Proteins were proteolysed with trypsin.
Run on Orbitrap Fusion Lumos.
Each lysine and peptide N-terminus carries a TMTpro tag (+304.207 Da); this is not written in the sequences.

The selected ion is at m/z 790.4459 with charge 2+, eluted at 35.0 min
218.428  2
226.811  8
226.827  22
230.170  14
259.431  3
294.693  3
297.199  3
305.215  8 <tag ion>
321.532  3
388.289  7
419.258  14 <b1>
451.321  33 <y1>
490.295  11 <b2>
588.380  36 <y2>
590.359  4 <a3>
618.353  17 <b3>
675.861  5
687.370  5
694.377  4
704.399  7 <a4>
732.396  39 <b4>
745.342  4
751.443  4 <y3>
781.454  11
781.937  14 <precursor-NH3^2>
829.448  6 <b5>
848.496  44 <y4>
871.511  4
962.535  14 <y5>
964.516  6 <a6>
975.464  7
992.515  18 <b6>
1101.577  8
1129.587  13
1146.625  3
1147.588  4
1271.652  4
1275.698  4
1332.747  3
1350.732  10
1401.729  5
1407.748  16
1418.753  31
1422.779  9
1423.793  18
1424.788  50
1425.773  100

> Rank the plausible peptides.
NAQNPYHK
Conf.: secure
Other contenders: none in contention

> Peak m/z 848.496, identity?
m/z 848.496 represents y4, namely the last 4 residues (PYHK), charge 1+.